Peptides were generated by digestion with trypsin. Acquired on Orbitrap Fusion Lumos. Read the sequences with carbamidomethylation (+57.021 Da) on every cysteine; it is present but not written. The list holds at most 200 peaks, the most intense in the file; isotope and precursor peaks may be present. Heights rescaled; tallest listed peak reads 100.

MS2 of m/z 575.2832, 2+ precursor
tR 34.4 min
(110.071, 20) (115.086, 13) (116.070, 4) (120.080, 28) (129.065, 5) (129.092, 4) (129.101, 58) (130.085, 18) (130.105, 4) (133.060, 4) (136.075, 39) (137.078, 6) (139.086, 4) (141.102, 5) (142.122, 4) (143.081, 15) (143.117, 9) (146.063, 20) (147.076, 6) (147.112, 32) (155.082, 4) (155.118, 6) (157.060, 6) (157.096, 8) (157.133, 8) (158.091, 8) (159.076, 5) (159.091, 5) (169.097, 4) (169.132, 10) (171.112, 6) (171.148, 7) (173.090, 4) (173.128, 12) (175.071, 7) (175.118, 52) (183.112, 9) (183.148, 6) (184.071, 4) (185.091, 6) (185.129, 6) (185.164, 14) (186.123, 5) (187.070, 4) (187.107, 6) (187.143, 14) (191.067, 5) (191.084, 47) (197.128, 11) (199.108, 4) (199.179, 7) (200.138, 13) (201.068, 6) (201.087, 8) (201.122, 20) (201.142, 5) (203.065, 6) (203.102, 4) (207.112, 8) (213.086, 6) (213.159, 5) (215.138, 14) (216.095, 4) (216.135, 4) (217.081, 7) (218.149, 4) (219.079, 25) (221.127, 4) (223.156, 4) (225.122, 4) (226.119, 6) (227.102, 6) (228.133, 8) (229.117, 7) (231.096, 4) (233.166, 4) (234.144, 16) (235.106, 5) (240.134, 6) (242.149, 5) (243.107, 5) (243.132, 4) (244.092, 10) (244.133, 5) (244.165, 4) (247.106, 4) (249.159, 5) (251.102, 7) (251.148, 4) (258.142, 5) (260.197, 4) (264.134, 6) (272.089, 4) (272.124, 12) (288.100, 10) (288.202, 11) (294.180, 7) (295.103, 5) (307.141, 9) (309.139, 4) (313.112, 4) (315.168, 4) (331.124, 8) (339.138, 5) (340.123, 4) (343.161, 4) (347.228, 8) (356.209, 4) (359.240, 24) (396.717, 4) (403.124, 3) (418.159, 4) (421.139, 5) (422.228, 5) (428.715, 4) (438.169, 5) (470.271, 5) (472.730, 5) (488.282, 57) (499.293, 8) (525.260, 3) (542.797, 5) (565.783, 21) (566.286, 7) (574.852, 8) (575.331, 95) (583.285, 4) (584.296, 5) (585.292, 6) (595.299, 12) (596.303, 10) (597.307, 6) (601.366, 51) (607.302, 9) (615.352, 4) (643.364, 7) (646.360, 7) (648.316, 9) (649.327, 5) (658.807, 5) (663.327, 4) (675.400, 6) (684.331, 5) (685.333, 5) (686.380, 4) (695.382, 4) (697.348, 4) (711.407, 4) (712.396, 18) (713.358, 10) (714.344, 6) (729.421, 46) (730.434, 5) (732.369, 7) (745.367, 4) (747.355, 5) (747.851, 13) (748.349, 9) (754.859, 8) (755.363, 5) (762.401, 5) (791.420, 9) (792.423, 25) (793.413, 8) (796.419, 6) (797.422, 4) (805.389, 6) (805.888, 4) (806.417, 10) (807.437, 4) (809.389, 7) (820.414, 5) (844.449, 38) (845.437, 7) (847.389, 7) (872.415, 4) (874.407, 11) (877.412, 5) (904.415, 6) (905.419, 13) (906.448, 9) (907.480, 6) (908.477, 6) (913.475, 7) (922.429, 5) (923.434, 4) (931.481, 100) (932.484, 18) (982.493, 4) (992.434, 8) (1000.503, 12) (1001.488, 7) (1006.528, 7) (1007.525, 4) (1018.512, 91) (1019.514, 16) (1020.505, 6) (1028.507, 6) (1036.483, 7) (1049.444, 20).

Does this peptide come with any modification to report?
No.

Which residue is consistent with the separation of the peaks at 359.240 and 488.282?
The residue matching the gap of 129.042 is glutamate (E), residue mass 129.043.

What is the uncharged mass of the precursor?
From (m/z − 1.00728) × 2 we get 1148.552 Da.

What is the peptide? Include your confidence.
MSSDQIEALR (99%)

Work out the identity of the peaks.
SS-CO internal at 147.076, SS-H2O internal at 157.060, AL-CO internal at 157.133, y1-NH3 at 158.091, EA-CO internal at 173.090, SS internal at 175.071, y1 at 175.118, AL internal at 185.129, a2 at 191.084, b2-H2O at 201.068, EA internal at 201.087, SD internal at 203.065, IE-CO internal at 215.138, b2 at 219.079, IE-H2O internal at 225.122, QI internal at 242.149, IE internal at 243.132, DQ internal at 244.092, b3-H2O at 288.100, y2 at 288.202, SDQ-H2O internal at 313.112, SDQ internal at 331.124, y6-H2O 2+ at 356.209, y3 at 359.240, b4-H2O at 403.124, SSDQ internal at 418.159, b4 at 421.139, y4-H2O at 470.271, y4 at 488.282, y5 at 601.366, y6-H2O at 711.407, y6-NH3 at 712.396, y6 at 729.421, y7 at 844.449, y8-H2O at 913.475, y8 at 931.481, y8 isotope at 932.484, y9-H2O at 1000.503, y9-NH3 at 1001.488, y9 at 1018.512, y9 isotope at 1019.514

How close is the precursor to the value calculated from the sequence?
Error in ppm: +2.0 (calculated m/z 575.2821).

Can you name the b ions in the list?
b2 and b4.

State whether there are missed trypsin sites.
No missed sites.

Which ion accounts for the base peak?
mz=931.481; ion=y8; description=the last 8 residues (SDQIEALR), charge 1+